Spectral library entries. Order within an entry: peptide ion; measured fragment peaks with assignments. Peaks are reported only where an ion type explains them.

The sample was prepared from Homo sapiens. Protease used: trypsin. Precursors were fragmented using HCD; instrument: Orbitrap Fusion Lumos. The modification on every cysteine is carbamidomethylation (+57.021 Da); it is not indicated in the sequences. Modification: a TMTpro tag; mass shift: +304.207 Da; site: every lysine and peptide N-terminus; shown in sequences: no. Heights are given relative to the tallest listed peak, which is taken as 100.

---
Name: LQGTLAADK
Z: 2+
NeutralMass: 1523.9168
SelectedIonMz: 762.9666
mz_array: [305.215, 390.304, 418.299, 451.321, 518.363, 546.359, 566.349, 637.385, 676.433, 704.428, 708.424, 753.962, 817.512, 821.507, 888.551, 922.552, 959.588, 979.577, 1074.615, 1089.624, 1090.612, 1107.640]
intensity_array: [36, 31, 100, 97, 14, 53, 30, 40, 15, 51, 53, 16, 48, 43, 46, 23, 36, 43, 67, 24, 23, 39]
assignment: ["tag ion", "a1+", "b1+", "y1+", "a2+", "b2+", "y2+", "y3+", "a4+", "b4+", "y4+", "p-H2O++", "b5+", "y5+", "b6+", "y6+", "b7+", "y7+", "b8+", "y8-H2O+", "y8-NH3+", "y8+"]
Posterior probability: 99%